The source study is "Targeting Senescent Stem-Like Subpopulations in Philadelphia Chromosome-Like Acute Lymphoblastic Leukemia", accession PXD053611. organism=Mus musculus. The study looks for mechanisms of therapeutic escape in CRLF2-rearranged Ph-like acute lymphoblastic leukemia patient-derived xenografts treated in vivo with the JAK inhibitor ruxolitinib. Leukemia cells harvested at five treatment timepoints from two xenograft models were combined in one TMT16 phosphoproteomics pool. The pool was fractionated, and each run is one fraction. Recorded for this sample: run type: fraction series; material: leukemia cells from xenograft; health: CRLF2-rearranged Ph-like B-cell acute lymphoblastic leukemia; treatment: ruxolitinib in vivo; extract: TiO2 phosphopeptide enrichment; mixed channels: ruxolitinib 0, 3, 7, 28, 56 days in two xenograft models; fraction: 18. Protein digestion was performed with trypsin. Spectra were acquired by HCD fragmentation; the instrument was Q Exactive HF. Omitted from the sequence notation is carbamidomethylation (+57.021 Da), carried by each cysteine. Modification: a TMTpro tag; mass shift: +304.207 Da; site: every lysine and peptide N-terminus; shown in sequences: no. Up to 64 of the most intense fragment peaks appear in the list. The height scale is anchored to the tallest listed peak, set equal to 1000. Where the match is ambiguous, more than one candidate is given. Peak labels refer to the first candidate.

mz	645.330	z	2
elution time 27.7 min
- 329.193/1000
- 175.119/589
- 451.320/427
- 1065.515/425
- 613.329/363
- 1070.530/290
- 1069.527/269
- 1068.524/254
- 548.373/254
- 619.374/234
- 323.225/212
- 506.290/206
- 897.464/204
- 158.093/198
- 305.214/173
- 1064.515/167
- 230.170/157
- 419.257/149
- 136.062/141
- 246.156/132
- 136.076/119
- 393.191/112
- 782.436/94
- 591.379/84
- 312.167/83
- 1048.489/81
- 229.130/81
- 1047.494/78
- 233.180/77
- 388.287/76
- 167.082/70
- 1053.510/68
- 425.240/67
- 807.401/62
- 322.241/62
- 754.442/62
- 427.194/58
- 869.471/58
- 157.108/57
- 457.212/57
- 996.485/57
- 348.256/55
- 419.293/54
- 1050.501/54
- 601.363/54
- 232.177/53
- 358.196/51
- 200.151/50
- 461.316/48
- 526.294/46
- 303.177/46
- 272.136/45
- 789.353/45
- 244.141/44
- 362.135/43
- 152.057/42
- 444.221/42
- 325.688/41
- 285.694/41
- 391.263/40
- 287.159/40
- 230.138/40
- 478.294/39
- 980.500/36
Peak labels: 175.119 y(1) +R | 246.156 y(2) +A | 393.191 y(3) +M[Oxidation] | 419.257 b(1) +N | 506.290 b(2) +S | 619.374 b(3) +L | 782.436 b(4) +Y | 897.464 b(5) +D | 157.108 y(1)-H2O | 158.093 y(1)-NH3 | 229.130 y(2)-NH3 | 329.193 y(3)-CH4SO | 444.221 y(4)-CH4SO | 807.401 y(7)-CH4SO | 427.194 y(7)-H2O++ | 601.363 b(3)-H2O | 980.500 b(6)-CH4SO | 391.263 a(1) | 478.294 a(2) | 591.379 a(3) | 754.442 a(4) | 869.471 a(5) | 613.329 precursor-CH4SO++ | 136.076 imm(Y) | 305.214 intact tag
Best hit: NSLYDM[Oxidation]AR
P(correct): 99%
Runners-up: -
Calculated mass: 1288.6406 Da
Bonds covered: 7 of 7
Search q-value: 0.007
Order not shown by the fragments: none